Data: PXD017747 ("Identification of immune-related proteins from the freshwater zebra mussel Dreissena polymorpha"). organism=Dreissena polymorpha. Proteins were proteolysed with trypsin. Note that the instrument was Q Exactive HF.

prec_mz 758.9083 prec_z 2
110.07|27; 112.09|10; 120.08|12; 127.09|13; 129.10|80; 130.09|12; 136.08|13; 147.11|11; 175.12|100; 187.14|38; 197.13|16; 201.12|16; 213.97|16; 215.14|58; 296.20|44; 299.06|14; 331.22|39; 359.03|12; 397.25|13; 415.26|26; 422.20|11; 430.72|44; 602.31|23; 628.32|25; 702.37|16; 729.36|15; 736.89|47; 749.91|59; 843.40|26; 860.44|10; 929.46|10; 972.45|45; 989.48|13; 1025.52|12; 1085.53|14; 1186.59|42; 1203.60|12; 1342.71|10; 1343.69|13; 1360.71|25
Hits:
#1 LTVTLENTGQERR: 99%
Calculated mass: 1515.8005 Da; Precursor mass error: +1.0 ppm; Neutral mass: 1515.802 Da
Marked peaks: y1 at 175.12, y2 at 331.22, y7 at 860.44, y7^2 at 430.72, y8 at 989.48, y10 at 1203.60, y10^2 at 602.31, y12^2 at 702.37, b2 at 215.14, b4 at 415.26, b11 at 1186.59, b12 at 1342.71, y5-17 at 628.32, y6-17 at 729.36, y7-17 at 843.40, y7-17^2 at 422.20, y8-17 at 972.45, y9-17 at 1085.53, b2-18 at 197.13, b3-18 at 296.20, b4-18 at 397.25, a2 at 187.14, p-18^2 at 749.91, int TV at 201.12, immonium R-17 at 112.09